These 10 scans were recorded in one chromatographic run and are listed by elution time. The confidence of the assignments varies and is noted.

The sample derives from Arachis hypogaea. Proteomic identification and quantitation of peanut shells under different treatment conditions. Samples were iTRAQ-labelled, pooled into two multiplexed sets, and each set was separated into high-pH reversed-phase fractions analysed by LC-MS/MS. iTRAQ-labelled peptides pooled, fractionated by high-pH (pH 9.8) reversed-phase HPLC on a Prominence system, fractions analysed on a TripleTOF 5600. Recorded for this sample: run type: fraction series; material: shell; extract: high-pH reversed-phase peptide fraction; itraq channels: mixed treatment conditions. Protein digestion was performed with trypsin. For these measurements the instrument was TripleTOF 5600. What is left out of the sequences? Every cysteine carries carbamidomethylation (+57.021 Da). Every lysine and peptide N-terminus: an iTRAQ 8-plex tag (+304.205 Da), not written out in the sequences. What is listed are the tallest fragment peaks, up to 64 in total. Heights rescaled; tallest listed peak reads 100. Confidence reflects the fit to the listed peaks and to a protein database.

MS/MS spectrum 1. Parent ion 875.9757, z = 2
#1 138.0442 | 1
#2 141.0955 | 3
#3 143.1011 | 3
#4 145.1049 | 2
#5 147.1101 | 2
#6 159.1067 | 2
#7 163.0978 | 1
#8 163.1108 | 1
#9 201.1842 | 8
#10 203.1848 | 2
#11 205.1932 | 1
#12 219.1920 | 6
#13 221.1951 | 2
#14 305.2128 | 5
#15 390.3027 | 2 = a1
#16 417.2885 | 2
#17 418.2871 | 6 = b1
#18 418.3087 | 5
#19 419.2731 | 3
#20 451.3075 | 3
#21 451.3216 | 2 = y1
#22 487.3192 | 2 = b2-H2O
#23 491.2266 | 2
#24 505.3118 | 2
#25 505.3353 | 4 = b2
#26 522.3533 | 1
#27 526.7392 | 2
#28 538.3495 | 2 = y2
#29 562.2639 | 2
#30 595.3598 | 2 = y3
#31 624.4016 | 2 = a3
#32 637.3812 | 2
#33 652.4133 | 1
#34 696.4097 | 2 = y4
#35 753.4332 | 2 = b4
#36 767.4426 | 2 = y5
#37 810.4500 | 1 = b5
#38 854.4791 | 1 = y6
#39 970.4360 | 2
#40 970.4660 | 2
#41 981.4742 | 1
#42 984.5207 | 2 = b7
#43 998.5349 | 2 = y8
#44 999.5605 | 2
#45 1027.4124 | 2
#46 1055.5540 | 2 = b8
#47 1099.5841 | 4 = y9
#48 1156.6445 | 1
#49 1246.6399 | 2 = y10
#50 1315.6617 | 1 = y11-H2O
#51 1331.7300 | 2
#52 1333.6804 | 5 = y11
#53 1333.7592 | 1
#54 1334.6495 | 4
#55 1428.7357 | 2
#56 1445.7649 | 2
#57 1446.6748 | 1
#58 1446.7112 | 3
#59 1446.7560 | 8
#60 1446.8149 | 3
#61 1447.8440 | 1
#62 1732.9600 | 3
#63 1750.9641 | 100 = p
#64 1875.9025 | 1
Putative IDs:
  ISFTGSSATGSK (probable, 90%)
Modified residues: only the fixed ones
Chemical formula: C62[13C]14H127N19[15N]2O25
Mass error: -20.2 ppm
Explained intensity: 58%
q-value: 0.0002

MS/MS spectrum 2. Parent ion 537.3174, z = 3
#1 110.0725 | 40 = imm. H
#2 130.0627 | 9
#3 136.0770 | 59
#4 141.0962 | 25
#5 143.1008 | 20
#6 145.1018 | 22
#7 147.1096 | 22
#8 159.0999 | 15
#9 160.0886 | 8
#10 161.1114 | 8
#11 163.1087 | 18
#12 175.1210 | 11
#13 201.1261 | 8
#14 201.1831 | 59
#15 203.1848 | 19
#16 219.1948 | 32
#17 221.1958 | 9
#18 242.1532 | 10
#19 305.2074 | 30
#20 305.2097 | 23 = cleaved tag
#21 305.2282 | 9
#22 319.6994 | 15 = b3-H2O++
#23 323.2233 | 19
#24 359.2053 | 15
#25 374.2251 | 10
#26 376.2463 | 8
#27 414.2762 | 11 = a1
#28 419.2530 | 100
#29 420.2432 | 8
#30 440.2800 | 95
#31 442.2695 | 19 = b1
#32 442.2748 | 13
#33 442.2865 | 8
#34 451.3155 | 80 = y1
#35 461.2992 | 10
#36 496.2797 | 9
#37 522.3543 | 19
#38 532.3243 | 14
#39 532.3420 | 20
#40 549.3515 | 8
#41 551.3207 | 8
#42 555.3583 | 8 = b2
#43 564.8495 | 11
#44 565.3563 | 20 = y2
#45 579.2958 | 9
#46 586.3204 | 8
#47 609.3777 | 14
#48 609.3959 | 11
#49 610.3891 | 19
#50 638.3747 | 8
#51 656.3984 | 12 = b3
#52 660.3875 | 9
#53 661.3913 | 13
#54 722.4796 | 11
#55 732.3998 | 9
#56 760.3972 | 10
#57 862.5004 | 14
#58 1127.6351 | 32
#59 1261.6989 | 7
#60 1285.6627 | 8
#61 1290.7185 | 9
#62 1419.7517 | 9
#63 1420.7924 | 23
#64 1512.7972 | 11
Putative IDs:
  HLTIEFNK (likely, 75%)
  NLPVCSLAK (unlikely, 10%)
Different peptides fit this precursor.

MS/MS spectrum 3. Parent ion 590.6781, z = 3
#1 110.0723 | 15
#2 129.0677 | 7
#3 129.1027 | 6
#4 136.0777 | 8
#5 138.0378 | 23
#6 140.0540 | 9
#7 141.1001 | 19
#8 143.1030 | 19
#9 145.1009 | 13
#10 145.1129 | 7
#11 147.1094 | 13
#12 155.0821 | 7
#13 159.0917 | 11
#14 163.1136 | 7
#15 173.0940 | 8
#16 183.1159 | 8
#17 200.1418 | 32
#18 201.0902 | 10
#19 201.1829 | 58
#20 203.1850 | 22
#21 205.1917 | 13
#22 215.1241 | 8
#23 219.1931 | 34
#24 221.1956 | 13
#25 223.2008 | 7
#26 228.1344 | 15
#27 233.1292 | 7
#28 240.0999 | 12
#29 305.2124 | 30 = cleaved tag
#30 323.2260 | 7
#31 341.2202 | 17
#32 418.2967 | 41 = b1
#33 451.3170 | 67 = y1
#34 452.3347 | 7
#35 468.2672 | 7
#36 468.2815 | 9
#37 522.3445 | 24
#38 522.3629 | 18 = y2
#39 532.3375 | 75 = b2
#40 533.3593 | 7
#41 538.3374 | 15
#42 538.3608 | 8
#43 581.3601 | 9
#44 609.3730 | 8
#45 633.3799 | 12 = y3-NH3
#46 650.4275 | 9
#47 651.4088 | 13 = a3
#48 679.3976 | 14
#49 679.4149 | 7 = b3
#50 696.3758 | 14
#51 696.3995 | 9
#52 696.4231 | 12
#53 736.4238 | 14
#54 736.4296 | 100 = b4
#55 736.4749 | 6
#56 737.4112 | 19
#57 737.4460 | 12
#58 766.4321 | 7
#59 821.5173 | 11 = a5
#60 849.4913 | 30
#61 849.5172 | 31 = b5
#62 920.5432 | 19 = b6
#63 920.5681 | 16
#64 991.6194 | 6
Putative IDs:
  LNFGLAAEQAK (confident, 99%)
Modified residues: only the fixed ones
Chemical formula: C66[13C]14H132N20[15N]2O22
Mass error: -9.7 ppm
Explained intensity: 38%
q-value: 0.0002

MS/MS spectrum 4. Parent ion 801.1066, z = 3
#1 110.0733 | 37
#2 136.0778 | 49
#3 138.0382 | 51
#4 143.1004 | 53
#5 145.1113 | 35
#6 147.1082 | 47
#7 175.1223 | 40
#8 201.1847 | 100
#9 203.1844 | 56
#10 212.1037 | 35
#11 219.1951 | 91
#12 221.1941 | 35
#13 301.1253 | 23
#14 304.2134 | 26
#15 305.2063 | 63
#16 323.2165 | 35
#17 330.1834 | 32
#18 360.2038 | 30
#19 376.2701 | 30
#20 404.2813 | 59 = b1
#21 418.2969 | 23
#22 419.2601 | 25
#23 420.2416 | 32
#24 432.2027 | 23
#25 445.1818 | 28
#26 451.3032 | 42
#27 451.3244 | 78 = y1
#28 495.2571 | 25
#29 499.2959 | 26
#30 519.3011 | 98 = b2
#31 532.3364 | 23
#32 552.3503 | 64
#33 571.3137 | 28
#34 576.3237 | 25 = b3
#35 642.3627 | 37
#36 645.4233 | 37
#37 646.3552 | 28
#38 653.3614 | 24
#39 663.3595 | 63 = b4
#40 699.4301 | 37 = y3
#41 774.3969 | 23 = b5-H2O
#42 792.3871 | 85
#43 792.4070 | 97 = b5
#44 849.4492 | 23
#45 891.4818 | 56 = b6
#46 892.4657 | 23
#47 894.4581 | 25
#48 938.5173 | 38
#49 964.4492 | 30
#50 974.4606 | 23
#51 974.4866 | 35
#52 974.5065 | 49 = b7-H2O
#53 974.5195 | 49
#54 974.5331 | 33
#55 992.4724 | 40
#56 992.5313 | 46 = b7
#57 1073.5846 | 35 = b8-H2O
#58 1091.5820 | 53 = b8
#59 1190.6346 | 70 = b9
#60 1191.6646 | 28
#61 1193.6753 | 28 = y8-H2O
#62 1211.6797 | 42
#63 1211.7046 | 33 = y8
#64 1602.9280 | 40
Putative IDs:
  VDGSEVTVVPNSLTFTK (confident, 99%)
Modified residues: only the fixed ones
Chemical formula: C93[13C]14H177N25[15N]2O34
Mass error: -15.9 ppm
Explained intensity: 32%
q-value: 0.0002

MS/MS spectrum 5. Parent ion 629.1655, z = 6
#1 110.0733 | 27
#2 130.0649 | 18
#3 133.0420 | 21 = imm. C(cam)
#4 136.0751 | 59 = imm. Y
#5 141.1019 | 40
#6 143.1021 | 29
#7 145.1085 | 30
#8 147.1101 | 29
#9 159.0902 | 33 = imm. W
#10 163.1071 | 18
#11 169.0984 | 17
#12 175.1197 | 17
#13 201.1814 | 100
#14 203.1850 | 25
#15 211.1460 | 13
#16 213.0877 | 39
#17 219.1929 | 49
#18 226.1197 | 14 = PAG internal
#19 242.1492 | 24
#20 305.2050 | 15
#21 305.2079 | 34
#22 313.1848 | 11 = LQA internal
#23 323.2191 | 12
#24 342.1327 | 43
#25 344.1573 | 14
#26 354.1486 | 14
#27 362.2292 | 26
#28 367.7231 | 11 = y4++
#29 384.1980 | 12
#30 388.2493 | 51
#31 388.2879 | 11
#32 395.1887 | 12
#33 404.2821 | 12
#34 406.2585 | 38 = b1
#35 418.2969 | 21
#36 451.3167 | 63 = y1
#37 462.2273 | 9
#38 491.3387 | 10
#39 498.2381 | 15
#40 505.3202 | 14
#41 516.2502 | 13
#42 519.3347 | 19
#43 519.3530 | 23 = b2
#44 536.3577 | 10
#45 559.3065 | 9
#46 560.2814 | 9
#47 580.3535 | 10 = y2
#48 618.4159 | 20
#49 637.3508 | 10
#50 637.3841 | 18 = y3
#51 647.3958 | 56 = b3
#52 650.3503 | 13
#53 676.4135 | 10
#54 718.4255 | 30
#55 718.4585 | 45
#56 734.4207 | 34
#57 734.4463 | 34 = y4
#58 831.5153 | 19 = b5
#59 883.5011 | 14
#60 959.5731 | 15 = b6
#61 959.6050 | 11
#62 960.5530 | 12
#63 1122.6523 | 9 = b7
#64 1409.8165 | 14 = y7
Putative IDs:
  TLQALQYVQENPDEVCPAGWKPGEK (probable, 90%)
Modified residues: only the fixed ones
Chemical formula: C147[13C]21H265N42[15N]3O50S
Mass error: -11.1 ppm
Explained intensity: 30%
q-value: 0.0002

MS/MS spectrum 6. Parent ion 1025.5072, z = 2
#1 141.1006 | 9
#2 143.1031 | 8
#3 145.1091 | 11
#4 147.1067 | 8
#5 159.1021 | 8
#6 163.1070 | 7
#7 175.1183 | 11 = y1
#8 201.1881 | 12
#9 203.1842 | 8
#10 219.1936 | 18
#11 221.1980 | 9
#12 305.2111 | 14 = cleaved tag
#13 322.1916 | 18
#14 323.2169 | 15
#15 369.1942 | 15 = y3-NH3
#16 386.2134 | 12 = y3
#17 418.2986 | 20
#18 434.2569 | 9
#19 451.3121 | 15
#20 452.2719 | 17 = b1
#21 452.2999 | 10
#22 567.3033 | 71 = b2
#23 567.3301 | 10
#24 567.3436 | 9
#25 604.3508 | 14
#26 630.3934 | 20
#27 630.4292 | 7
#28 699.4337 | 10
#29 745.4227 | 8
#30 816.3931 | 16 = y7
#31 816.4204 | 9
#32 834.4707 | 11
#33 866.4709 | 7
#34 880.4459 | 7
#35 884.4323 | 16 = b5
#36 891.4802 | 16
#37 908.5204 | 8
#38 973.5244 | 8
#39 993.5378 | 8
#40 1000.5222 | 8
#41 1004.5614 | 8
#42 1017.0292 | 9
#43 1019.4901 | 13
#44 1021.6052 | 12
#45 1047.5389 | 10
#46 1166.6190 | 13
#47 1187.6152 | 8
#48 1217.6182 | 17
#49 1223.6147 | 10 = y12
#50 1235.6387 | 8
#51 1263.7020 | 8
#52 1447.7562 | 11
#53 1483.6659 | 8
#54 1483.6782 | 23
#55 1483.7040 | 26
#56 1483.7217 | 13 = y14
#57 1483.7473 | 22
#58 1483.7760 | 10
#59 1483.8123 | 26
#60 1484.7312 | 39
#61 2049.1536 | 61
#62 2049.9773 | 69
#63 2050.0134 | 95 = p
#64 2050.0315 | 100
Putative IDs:
  FDPYGPPGVPGFEPNR (probable, 90%)
Modified residues: only the fixed ones
Chemical formula: C89[13C]7H136N23[15N]O26
Mass error: -12.9 ppm
Explained intensity: 26%
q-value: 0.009

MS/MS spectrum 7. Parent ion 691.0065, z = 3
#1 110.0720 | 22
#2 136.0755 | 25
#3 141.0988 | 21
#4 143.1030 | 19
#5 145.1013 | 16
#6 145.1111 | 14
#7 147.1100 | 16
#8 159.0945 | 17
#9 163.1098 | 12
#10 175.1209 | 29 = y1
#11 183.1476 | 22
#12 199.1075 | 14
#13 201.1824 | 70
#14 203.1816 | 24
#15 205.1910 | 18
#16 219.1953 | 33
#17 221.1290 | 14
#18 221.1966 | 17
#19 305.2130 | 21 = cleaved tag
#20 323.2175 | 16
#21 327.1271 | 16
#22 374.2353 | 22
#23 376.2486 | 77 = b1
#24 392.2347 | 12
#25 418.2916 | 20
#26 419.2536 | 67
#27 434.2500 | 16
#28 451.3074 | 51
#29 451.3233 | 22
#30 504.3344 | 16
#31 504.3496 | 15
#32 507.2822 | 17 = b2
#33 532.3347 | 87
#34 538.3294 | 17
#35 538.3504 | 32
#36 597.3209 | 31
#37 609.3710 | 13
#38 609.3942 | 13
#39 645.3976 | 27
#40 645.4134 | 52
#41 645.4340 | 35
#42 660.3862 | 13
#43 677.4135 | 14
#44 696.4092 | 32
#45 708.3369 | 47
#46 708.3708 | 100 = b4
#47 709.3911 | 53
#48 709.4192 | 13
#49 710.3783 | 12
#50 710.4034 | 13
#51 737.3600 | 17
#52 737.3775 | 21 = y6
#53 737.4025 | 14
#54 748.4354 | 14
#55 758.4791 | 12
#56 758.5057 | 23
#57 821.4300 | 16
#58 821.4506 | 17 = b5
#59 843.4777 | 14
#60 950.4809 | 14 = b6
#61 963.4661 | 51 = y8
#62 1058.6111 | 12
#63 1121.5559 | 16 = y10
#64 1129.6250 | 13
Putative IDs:
  AMSNIEASPEGFNMLR (confident, 99%)
Modified residues: only the fixed ones
Chemical formula: C81[13C]7H143N24[15N]O28S2
Mass error: -9.9 ppm
Explained intensity: 22%
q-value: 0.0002

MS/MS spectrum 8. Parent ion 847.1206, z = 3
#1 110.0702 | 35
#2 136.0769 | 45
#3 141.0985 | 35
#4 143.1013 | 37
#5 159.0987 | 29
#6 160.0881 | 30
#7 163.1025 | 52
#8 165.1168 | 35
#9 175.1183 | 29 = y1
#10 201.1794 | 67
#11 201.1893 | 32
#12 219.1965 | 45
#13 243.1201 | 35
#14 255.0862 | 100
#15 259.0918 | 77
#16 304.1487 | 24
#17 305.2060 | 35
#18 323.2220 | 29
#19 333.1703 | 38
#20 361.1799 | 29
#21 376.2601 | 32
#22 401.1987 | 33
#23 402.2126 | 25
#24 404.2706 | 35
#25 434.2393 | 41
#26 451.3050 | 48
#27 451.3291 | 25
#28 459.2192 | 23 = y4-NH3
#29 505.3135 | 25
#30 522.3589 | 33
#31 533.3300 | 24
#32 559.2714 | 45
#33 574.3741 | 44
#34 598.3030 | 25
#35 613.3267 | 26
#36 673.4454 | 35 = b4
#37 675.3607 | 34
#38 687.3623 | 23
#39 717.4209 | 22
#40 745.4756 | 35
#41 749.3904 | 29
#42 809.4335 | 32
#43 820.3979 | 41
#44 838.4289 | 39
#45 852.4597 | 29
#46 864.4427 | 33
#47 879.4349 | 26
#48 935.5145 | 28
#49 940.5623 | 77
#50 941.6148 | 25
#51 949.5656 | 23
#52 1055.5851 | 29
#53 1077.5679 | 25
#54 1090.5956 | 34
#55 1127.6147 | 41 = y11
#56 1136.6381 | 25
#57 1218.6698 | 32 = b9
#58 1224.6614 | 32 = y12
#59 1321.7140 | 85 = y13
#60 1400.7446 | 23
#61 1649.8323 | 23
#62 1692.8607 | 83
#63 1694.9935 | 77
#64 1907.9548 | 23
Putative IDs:
  AVVVFDDPAPPPPLGSLSEATR (possible, 60%)

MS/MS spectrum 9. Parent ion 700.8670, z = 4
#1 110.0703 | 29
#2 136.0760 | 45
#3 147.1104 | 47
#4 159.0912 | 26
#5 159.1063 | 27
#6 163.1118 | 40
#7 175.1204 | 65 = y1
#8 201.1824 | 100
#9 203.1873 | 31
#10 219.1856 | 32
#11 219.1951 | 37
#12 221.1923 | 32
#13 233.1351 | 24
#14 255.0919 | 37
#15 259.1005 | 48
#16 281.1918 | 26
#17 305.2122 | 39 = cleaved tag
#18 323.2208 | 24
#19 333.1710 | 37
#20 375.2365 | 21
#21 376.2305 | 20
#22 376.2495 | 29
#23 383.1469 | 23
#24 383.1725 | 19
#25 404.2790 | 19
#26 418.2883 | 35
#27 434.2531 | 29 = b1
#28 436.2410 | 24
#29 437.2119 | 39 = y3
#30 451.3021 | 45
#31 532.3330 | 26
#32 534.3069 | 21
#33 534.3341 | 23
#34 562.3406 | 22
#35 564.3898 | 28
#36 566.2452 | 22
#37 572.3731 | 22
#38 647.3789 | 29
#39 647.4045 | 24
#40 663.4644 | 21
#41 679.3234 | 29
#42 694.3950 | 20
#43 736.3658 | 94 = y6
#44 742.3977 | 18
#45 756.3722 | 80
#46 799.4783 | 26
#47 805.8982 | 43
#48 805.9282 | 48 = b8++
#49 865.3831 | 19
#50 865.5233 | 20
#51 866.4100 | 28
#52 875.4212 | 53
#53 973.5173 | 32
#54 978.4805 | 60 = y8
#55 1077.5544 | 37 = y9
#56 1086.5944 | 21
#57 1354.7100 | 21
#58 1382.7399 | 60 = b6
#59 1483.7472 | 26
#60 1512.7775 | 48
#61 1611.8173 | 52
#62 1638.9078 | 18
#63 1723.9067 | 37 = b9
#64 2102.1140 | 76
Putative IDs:
  EKEEEEEVLVIEGIEFDR (probable, 90%)
Modified residues: only the fixed ones
Chemical formula: C109[13C]14H198N28[15N]2O43
Mass error: -8.9 ppm
Explained intensity: 22%
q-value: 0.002

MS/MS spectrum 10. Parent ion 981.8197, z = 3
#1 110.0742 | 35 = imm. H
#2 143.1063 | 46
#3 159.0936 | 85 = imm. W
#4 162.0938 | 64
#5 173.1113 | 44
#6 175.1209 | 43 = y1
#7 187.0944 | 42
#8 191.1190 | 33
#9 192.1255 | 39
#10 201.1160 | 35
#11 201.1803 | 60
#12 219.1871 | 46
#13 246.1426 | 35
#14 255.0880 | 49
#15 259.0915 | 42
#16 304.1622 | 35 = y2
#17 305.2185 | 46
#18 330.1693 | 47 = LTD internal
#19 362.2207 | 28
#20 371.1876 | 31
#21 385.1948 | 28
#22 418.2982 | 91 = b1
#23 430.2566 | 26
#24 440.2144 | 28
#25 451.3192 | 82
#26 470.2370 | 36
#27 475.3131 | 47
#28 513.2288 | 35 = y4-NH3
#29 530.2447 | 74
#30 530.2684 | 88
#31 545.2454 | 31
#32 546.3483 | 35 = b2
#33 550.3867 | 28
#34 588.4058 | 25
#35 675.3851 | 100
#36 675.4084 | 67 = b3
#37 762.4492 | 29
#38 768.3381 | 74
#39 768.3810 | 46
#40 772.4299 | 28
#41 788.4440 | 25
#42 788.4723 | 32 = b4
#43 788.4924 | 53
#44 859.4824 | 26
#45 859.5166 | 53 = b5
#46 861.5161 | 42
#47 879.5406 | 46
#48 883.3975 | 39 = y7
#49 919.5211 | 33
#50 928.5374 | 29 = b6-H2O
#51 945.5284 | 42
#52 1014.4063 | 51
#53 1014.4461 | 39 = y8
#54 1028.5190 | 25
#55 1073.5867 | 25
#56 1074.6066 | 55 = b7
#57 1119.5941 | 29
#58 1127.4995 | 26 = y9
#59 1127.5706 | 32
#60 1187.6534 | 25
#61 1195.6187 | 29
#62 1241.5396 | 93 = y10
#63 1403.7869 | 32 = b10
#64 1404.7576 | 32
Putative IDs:
  LQELASQLTDLWNLMDTHPEER (confident, 99%)
Modified residues: only the fixed ones
Chemical formula: C121[13C]7H203N34[15N]O42S
Mass error: -12.8 ppm
Explained intensity: 31%
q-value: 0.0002